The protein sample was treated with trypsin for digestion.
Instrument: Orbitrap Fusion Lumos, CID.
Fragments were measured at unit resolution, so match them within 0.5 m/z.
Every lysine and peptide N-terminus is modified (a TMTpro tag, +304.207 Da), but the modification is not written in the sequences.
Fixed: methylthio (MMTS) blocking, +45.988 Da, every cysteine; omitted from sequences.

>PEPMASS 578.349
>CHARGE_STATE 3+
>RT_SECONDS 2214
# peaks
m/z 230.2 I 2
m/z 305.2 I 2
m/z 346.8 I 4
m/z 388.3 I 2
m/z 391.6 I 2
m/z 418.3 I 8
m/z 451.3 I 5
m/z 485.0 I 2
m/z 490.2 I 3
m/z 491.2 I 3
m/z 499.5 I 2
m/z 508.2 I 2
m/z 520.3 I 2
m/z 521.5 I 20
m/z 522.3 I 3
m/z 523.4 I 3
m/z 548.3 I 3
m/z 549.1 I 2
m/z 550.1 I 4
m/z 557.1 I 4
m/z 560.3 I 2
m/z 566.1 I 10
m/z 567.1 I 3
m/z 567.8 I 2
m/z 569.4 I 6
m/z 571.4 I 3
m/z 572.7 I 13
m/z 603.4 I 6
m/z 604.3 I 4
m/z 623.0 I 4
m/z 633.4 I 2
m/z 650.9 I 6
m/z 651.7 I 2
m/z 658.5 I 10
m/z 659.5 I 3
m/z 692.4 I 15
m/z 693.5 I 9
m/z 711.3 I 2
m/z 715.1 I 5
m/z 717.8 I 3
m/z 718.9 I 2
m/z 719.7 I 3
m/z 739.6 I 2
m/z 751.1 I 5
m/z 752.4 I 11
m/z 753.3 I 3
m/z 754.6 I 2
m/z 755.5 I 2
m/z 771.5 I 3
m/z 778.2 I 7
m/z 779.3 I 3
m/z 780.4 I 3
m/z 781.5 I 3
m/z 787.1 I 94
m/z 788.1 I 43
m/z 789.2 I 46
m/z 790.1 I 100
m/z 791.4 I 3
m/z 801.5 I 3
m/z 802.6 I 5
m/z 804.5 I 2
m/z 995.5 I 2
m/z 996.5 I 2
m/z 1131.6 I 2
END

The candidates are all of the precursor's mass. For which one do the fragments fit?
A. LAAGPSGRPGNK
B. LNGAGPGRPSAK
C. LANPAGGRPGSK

Answer C: LANPAGGRPGSK.

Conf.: 0.99
Explained peaks: {"b1": 418.3, "y1": 451.3, "b8^2+": 521.5, "y9^2+": 566.1, "precursor-H2O^3+": 572.7, "b3": 603.4, "y10^2+": 623.0, "y11^2+": 658.5, "y4": 692.4, "y4 isotope": 693.5, "b5": 771.5}